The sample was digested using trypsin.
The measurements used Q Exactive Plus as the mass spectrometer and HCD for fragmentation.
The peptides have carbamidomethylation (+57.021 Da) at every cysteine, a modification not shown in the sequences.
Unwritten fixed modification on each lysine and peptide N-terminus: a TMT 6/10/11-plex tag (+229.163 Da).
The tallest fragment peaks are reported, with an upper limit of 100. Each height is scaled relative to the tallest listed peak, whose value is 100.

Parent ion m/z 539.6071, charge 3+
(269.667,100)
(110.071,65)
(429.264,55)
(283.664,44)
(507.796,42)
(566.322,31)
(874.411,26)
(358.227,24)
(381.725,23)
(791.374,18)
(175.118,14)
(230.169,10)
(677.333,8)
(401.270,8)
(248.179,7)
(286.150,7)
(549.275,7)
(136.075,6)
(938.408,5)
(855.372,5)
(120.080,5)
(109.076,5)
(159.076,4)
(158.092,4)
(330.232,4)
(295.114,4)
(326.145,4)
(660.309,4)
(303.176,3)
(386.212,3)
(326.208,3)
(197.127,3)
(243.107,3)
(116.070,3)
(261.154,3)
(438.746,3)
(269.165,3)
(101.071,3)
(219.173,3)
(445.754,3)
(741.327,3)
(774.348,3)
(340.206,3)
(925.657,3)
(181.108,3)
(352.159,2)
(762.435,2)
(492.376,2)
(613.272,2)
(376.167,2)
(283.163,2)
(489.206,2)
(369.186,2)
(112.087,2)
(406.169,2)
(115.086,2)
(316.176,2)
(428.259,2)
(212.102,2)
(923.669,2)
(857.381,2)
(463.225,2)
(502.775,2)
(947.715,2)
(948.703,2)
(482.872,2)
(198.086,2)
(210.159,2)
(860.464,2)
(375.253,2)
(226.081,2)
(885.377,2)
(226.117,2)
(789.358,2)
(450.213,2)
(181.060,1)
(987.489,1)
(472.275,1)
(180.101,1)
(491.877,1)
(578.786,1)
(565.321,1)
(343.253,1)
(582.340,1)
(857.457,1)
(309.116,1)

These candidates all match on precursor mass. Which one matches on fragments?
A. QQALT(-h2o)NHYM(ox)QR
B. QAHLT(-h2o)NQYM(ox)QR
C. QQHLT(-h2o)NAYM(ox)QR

Answer: B
The number of matched b and y ions is 6 for A, 16 for B and 6 for C.

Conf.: very likely, 90%
Matched peaks:
imm. Q 101.071
imm. H 110.071
imm. R-NH3 112.087
imm. Y 136.075
y1-NH3+ 158.092
y1+ 175.118
int LT(-h2o) 197.127
int T(-h2o)N 198.086
tag ion 230.169
int NQ 243.107
b3++ 283.664
y2-NH3+ 286.150
y2+ 303.176
int T(-h2o)NQ 326.145
a1+ 330.232
b4++ 340.206
b1+ 358.227
b5++ 381.725
y3-CH4SO+ 386.212
a2+ 401.270
int NQY 406.169
b2+ 429.264
b6++ 438.746
y3+ 450.213
int T(-h2o)NQY 489.206
b7++ 502.775
y4-CH4SO+ 549.275
b3+ 566.322
y4+ 613.272
y5-CH4SO+ 677.333
y5+ 741.327
b5+ 762.435
y6-CH4SO+ 791.374
y6+ 855.372
y7-CH4SO+ 874.411
y7+ 938.408
y8-CH4SO+ 987.489